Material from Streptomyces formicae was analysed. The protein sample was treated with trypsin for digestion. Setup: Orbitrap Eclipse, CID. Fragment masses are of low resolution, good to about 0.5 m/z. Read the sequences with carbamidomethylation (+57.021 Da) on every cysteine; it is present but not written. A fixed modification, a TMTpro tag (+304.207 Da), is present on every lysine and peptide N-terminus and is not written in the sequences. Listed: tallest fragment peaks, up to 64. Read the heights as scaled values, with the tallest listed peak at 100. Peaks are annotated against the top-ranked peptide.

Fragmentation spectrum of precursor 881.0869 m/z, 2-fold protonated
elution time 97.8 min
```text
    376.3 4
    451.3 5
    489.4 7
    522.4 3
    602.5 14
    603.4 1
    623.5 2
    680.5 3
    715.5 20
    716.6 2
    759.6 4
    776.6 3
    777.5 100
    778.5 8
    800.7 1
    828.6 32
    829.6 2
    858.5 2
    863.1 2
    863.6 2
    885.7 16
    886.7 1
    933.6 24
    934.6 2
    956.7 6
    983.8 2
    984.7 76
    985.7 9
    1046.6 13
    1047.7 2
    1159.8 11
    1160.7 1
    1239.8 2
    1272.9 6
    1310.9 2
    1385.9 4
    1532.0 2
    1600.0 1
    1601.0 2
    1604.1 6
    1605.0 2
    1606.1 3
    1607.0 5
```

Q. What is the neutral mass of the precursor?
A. In daltons, 1760.159, from (m/z − 1.00728) × 2.

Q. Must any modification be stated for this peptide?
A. No reportable modification.

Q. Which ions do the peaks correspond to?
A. 376.3 is b1, 451.3 is y1, 489.4 is b2, 522.4 is y2, 602.5 is b3, 603.4 is b3 isotope, 623.5 is y3, 680.5 is y4, 715.5 is b4, 716.6 is b4 isotope, 759.6 is y5-H2O, 777.5 is y5, 778.5 is y5 isotope, 828.6 is b5, 829.6 is b5 isotope, 885.7 is b6, 886.7 is b6 isotope, 933.6 is y7, 934.6 is y7 isotope, 956.7 is a7, 984.7 is b7, 985.7 is b7 isotope, 1046.6 is y8, 1047.7 is y8 isotope, 1159.8 is y9, 1160.7 is y9 isotope, 1239.8 is b10, 1272.9 is y10, 1310.9 is b11, 1385.9 is y11

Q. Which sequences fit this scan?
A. ALLLLGVPGTAK 90%

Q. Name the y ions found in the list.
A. y1, y2, y3, y4, y5, y7, y8, y9, y10 and y11.

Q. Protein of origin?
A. ATPase dynein-related AAA domain-containing protein (KY5_4894, A0A291QE66), residues 109 to 120 (shared; other genes: 1).

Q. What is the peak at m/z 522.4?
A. The ion at m/z 522.4 is y2, corresponding to the last 2 residues (AK), charge 1+.